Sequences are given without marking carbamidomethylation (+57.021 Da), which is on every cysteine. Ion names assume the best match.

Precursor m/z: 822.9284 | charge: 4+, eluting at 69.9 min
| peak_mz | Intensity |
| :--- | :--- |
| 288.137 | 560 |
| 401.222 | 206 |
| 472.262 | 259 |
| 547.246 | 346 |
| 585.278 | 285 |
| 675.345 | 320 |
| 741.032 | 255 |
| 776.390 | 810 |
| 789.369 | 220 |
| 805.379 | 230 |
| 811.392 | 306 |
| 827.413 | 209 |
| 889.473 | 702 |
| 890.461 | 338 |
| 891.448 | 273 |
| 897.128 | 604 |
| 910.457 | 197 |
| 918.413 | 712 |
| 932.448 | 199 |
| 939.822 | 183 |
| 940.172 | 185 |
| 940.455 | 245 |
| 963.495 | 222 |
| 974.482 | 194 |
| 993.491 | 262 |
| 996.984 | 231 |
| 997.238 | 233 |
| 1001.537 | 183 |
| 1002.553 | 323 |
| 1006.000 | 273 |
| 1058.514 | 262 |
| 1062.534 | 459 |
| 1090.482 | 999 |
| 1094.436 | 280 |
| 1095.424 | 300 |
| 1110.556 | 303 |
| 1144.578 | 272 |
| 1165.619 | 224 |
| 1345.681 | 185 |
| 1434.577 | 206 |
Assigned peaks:
288.137: b3
401.222: b4
472.262: b5
547.246: y5
675.345: y6
776.390: y7
889.473: y8
897.128: y24 3+
939.822: y25 3+
963.495: y26 3+
993.491: y17 2+
996.984: b19-H2O 2+
1002.553: y9
1006.000: b19 2+
1062.534: b20 2+
1110.556: y19 2+
1165.619: y10
Candidate: GMVLAKPGTITPHNTFESELYILTKEEGGR
Probability: 90%
Not ruled out: nothing close
Elemental formula: C146H234N38O46S
Theoretical neutral mass: 3287.6860 Da
Share of listed intensity explained: 48%
Bonds covered: 13 of 29
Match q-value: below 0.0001
From protein: Elongation factor Tu, chloroplastic (tufA, D1J725)
Residues: 300-329
Precursor neutral mass: 3287.684 Da

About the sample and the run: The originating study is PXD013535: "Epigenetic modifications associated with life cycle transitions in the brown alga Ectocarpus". The sample derives from Ectocarpus siliculosus. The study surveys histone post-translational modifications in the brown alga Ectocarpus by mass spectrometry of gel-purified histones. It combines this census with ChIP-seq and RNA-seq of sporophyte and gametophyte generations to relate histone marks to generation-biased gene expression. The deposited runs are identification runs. Conditions of this sample: strain: Ec32; material: histones from isolated nuclei; extract: acid-extracted histones, SDS-PAGE gel band, protease digest. Proteolysis: trypsin. Spectra were acquired by HCD fragmentation; the instrument was Q Exactive HF-X.